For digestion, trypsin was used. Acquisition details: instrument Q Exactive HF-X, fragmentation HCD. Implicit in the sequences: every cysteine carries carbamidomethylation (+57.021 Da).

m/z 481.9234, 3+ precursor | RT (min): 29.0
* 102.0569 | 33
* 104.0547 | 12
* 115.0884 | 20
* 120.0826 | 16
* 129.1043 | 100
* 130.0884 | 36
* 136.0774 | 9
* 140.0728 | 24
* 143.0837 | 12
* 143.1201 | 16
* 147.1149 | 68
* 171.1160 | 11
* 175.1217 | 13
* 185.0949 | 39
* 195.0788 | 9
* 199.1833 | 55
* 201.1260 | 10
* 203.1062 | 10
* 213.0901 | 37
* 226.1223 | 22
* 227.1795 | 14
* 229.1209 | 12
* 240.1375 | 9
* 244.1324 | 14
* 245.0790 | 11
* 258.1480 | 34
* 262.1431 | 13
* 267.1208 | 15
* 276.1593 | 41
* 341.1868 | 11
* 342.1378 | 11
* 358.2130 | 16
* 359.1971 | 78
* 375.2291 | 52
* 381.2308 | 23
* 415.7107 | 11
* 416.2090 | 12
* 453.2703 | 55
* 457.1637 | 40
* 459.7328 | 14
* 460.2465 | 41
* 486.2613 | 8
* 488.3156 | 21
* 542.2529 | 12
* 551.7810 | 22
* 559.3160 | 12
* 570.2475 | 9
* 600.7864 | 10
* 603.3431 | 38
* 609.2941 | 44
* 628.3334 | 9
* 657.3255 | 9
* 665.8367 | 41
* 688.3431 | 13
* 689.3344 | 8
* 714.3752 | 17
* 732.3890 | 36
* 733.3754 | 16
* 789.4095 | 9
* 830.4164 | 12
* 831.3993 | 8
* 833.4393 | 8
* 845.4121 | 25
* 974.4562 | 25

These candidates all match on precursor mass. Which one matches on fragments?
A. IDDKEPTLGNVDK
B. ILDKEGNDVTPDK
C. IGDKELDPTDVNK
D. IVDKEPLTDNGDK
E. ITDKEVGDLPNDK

B. Totals of matched b and y ions: 4 for A, 11 for B, 3 for C, 3 for D and 4 for E.

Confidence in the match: confident, 99%
Fragment ions:
147.1149 y1
262.1431 y2
359.1971 y3
460.2465 y4
559.3160 y5
845.4121 y8
974.4562 y9
551.7810 y10(2+)
609.2941 y11(2+)
665.8367 y12(2+)
227.1795 b2
129.1043 y1-H2O
130.0884 y1-NH3
244.1324 y2-H2O
341.1868 y3-H2O
600.7864 y11-NH3(2+)
657.3255 y12-NH3(2+)
199.1833 a2
486.2613 int LDKE
102.0569 Imm-E